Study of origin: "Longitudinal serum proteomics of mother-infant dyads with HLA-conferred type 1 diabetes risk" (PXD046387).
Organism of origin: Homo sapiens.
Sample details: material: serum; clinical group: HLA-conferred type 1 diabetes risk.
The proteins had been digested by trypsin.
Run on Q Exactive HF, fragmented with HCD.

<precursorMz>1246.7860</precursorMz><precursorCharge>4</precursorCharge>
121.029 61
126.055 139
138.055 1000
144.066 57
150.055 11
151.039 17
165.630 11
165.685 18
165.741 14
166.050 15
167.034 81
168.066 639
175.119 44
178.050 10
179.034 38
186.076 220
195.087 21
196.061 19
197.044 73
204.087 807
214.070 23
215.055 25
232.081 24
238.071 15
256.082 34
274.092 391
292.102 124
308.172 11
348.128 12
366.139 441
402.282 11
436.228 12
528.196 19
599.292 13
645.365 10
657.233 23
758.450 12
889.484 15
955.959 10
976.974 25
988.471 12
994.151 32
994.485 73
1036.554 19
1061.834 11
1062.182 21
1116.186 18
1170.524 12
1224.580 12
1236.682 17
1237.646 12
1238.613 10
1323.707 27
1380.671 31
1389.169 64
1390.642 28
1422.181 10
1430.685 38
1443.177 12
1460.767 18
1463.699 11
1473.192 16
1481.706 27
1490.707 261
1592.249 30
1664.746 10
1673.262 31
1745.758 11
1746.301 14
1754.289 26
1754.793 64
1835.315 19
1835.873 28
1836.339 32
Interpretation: HGIQYFNN(HexNAc4Hex5NeuAc2)NTQHSSLFMLNEVKR with an M+2 precursor
Certainty: high, 90%
Modified residues: an N-glycan of composition HexNAc4Hex5NeuAc2 on N8 | Chemical formula: C206H321N43O97S | Explained intensity: 79% | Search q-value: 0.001 | From protein: Kininogen-1 (KNG1, P01042) | Species: Homo sapiens
Ions assigned:
ion	m/z
HexNAc fragment	138.055
HexNAc	204.087
HexNAc-2H2O	168.066
HexHexNAc	366.139
NeuAc-H2O	274.092
Y1 2+	1490.707
HexNAc-H2O	186.076
NeuAc	292.102
Y1 3+ isotope	994.485
Y0 2+	1389.169
HexNAc fragment	144.066
y1	175.119
Y1 3+	994.151
Y2 2+	1592.249
y11	1323.707
HexHexNAcNeuAc	657.233
b2	195.087
Hex2HexNAc	528.196
y8	1036.554
y12	1460.767
y10	1236.682
y7	889.484
b5	599.292
y6	758.450
b4	436.228
y3	402.282
Y2 3+	1061.834
b3	308.172
y5	645.365